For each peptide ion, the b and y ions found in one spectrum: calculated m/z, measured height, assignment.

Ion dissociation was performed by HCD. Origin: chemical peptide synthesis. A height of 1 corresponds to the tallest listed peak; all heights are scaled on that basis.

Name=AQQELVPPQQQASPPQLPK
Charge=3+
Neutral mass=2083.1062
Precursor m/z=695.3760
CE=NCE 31
| Mass | intensity | annotation |
| ----- | ----- | ----- |
| 147.113 | 0.17 | y1 |
| 200.103 | 0.12 | b2 |
| 244.166 | 0.40 | y2 |
| 328.162 | 0.08 | b3 |
| 340.211 | 0.03 | y6²⁺ |
| 457.204 | 0.07 | b4 |
| 547.304 | 0.02 | y10²⁺ |
| 570.288 | 0.12 | b5 |
| 582.361 | 0.01 | y5 |
| 659.859 | 0.06 | y12²⁺ |
| 669.357 | 0.23 | b6 |
| 679.414 | 0.18 | y6 |
| 708.386 | 1.00 | y13²⁺ |
| 757.920 | 0.01 | y14²⁺ |
| 766.409 | 0.01 | b7 |
| 766.446 | 0.08 | y7 |
| 837.483 | 0.04 | y8 |
| 965.541 | 0.01 | y9 |
| 991.521 | 0.01 | b9 |
| 1093.600 | 0.02 | y10 |
| 1221.659 | 0.01 | y11 |
| 1318.711 | 0.01 | y12 |

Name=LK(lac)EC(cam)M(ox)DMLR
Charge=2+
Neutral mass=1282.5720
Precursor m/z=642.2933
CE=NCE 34
| Mass | intensity | annotation |
| ----- | ----- | ----- |
| 175.119 | 1.00 | y1 |
| 288.203 | 0.20 | y2 |
| 314.207 | 0.57 | b2 |
| 419.243 | 0.35 | y3 |
| 443.250 | 0.13 | b3 |
| 534.270 | 0.19 | y4 |
| 681.306 | 0.17 | y5 |

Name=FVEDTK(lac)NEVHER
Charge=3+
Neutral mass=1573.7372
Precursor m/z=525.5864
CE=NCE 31
| Mass | intensity | annotation |
| ----- | ----- | ----- |
| 175.119 | 0.41 | y1 |
| 221.114 | 0.04 | y3²⁺ |
| 247.144 | 0.66 | b2 |
| 270.648 | 0.01 | y4²⁺ |
| 304.162 | 0.39 | y2 |
| 376.187 | 0.06 | b3 |
| 392.191 | 0.06 | y6²⁺ |
| 441.220 | 1.00 | y3 |
| 491.214 | 0.02 | b4 |
| 492.249 | 0.23 | y7²⁺ |
| 518.235 | 0.01 | b8²⁺ |
| 540.289 | 0.41 | y4 |
| 542.773 | 0.67 | y8²⁺ |
| 567.769 | 0.01 | b9²⁺ |
| 592.261 | 0.08 | b5 |
| 600.286 | 0.58 | y9²⁺ |
| 664.807 | 0.96 | y10²⁺ |
| 669.331 | 0.36 | y5 |
| 714.342 | 0.20 | y11²⁺ |
| 783.374 | 0.94 | y6 |
| 906.420 | 0.01 | b7 |
| 983.490 | 0.21 | y7 |
| 1035.463 | 0.01 | b8 |
| 1084.538 | 0.12 | y8 |
| 1199.565 | 0.07 | y9 |

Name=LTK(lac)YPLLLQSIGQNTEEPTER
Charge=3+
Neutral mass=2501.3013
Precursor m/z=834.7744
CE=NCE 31
| Mass | intensity | annotation |
| ----- | ----- | ----- |
| 175.119 | 0.36 | y1 |
| 215.139 | 0.05 | b2 |
| 251.635 | 0.01 | y4²⁺ |
| 304.162 | 0.05 | y2 |
| 405.209 | 0.07 | y3 |
| 415.255 | 0.30 | b3 |
| 451.273 | 0.13 | b7²⁺ |
| 502.262 | 1.00 | y4 |
| 507.815 | 0.02 | b8²⁺ |
| 578.318 | 0.19 | b4 |
| 580.763 | 0.03 | y10²⁺ |
| 615.361 | 0.07 | b10²⁺ |
| 631.305 | 0.44 | y5 |
| 637.305 | 0.05 | y11²⁺ |
| 760.347 | 0.26 | y6 |
| 764.443 | 0.03 | b13²⁺ |
| 788.455 | 0.25 | b6 |
| 801.392 | 0.03 | y14²⁺ |
| 861.395 | 0.33 | y7 |
| 901.539 | 0.50 | b7 |
| 975.438 | 0.42 | y8 |
| 1014.623 | 0.14 | b8 |
| 1044.534 | 0.01 | y18²⁺ |
| 1103.496 | 0.29 | y9 |
| 1142.682 | 0.02 | b9 |
| 1160.518 | 0.93 | y10 |
| 1229.714 | 0.04 | b10 |
| 1273.602 | 0.09 | y11 |
| 1360.634 | 0.20 | y12 |
| 1488.693 | 0.05 | y13 |
| 1601.777 | 0.01 | y14 |

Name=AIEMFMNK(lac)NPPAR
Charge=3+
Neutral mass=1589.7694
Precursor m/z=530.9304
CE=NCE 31
| Mass | intensity | annotation |
| ----- | ----- | ----- |
| 172.108 | 0.19 | y3²⁺ |
| 175.119 | 0.69 | y1 |
| 185.128 | 0.47 | b2 |
| 220.634 | 0.07 | y4²⁺ |
| 246.156 | 0.07 | y2 |
| 343.209 | 0.35 | y3 |
| 377.714 | 0.04 | y6²⁺ |
| 440.262 | 1.00 | y4 |
| 445.212 | 0.10 | b4 |
| 554.305 | 0.45 | y5 |
| 592.280 | 0.01 | b5 |
| 708.836 | 0.02 | b12²⁺ |
| 723.320 | 0.05 | b6 |
| 754.421 | 0.08 | y6 |
| 837.363 | 0.05 | b7 |
| 868.464 | 0.12 | y7 |
| 999.504 | 0.04 | y8 |
| 1037.479 | 0.02 | b8 |
| 1146.572 | 0.05 | y9 |